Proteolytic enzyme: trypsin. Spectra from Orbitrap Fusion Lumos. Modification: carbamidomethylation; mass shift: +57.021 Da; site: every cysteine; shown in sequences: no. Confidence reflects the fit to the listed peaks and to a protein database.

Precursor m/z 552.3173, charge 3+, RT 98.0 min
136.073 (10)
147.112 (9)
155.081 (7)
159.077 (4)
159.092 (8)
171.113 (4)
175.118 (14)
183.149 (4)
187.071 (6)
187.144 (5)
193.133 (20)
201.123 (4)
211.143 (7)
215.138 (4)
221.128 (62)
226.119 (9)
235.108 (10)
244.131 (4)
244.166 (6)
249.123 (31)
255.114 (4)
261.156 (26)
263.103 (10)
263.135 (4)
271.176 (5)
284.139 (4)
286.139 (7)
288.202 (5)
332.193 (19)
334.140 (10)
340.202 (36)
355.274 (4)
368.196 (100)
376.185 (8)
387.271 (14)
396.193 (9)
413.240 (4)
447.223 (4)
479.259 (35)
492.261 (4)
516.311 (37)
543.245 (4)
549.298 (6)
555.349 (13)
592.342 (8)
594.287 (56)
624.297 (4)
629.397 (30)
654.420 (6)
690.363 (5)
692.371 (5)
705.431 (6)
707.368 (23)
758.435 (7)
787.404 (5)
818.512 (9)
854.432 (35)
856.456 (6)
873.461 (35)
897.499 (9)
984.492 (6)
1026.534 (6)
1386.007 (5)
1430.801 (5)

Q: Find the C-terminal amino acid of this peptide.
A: It is arginine (R).

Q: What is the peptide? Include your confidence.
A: KLLAEVQDELEVLR
Match probability: 99%

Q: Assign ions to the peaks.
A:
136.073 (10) [?]
147.112 (9) [?]
155.081 (7) [?]
159.077 (4) [?]
159.092 (8) [?]
171.113 (4) [?]
175.118 (14) [y1]
183.149 (4) [?]
187.071 (6) [?]
187.144 (5) [?]
193.133 (20) [?]
201.123 (4) [?]
211.143 (7) [?]
215.138 (4) [?]
221.128 (62) [?]
226.119 (9) [?]
235.108 (10) [?]
244.131 (4) [?]
244.166 (6) [?]
249.123 (31) [?]
255.114 (4) [?]
261.156 (26) [?]
263.103 (10) [?]
263.135 (4) [?]
271.176 (5) [y2-NH3]
284.139 (4) [?]
286.139 (7) [?]
288.202 (5) [y2]
332.193 (19) [?]
334.140 (10) [?]
340.202 (36) [?]
355.274 (4) [b3]
368.196 (100) [?]
376.185 (8) [?]
387.271 (14) [y3]
396.193 (9) [?]
413.240 (4) [internal LAEV]
447.223 (4) [?]
479.259 (35) [?]
492.261 (4) [y8-H2O 2+]
516.311 (37) [y4]
543.245 (4) [?]
549.298 (6) [?]
555.349 (13) [b5]
592.342 (8) [?]
594.287 (56) [?]
624.297 (4) [?]
629.397 (30) [y5]
654.420 (6) [b6]
690.363 (5) [?]
692.371 (5) [?]
705.431 (6) [?]
707.368 (23) [?]
758.435 (7) [y6]
787.404 (5) [?]
818.512 (9) [?]
854.432 (35) [?]
856.456 (6) [?]
873.461 (35) [y7]
897.499 (9) [b8]
984.492 (6) [y8-NH3]
1026.534 (6) [b9]
1386.007 (5) [?]
1430.801 (5) [?]

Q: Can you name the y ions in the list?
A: y1, y2, y3, y4, y5, y6 and y7.

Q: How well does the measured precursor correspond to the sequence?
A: Theoretical m/z 552.3173; mass error 0.0 ppm.

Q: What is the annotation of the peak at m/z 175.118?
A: Assignment for m/z 175.118: y1, i.e. the last residue (R), charge 1+.